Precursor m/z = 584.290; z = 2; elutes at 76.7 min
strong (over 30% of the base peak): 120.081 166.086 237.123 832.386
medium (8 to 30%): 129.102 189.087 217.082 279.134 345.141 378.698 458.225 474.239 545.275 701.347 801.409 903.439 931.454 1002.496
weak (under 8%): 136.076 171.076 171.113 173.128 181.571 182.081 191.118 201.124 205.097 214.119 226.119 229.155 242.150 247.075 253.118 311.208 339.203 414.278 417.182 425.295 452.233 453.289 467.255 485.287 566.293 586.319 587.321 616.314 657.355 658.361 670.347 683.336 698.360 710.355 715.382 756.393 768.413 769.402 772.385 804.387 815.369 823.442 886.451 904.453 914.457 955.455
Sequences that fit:
1. SEQLKDMVAF | 0.99
Monoisotopic mass: 1166.5642 Da
Backbone bonds with an ion: 8 of 9
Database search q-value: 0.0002
Protein match: D-glutamate cyclase, mitochondrial (DGLUCY, Q7Z3D6)
Residues: 111-120
Neutral mass: 1166.565 Da
Assignments: 120.081 -> Imm-F | 166.086 -> y1 | 171.113 -> int(VA) | 189.087 -> a2 | 217.082 -> b2 | 237.123 -> y2 | 242.150 -> int(QL) | 247.075 -> int(DM) | 345.141 -> b3 | 417.182 -> int(DMVA) | 458.225 -> b4 | 474.239 -> int(KDMV) | 586.319 -> b5 | 683.336 -> b6-H2O | 701.347 -> b6 | 710.355 -> y6 | 804.387 -> a7 | 823.442 -> y7 | 832.386 -> b7 | 931.454 -> b8 | 1002.496 -> b9

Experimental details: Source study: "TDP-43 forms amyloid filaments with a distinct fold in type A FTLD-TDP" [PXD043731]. In terms of species, the sample is from Homo sapiens. Proteins were digested with chymotrypsin. Fragmentation: HCD; instrument: Orbitrap Eclipse.